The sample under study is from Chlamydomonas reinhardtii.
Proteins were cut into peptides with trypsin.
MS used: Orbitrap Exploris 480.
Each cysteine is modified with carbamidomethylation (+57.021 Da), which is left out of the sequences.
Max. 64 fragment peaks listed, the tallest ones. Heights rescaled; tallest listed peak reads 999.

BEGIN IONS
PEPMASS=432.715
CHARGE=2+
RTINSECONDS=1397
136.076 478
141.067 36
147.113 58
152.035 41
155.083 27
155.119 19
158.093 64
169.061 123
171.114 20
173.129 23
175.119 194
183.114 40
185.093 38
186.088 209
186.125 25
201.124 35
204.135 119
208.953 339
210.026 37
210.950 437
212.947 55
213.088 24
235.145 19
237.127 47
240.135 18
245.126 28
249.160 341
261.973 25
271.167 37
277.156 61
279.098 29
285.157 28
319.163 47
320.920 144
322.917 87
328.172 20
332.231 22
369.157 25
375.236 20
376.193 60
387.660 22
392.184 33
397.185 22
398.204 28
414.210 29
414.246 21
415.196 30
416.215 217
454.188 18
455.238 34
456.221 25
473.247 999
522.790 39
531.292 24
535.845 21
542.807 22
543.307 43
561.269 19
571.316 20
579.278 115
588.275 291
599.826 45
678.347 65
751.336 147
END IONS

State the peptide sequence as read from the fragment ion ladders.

Precursor neutral mass is 863.415 Da (m/z 432.715, charge state 2+).

Beginning at water plus a proton (19.018), read the y ions from the C-terminus:
y1 175.119: +156.101 = R
y(n) 376.193: +201.074 = perhaps N + S (order unknown)
y(n) 473.247: +97.054 = P
y(n) 588.275: +115.028 = D
y(n) 751.336: +163.061 = Y
What remains between the final y ion and the whole peptide (MH+)? 113.09 = L/I

b ladder (N-terminus first), start = proton (1.007):
b2 277.156: +276.149 = perhaps L/I + Y (order unknown)
b3 392.184: +115.028 = D

That gives LYDP[201.074 Da]R; these steps do not settle the rest. L = Leu or Ile.

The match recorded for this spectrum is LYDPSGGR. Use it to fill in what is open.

201.074 Da is SGG, whose residues add up to 201.075.
Whole peptide: calculated 863.414 Da, measured 863.415.

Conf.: 99%
What each peak is:
Imm-Y 136.08
y1-NH3 158.09
y1 175.12
int PS 185.09
int DP 213.09
y5 2+ 237.13
a2 249.16
b2 277.16
int YD 279.10
y4 376.19
b3 392.18
y5-H2O 455.24
y5-NH3 456.22
y5 473.25
y6 588.28
y7 751.34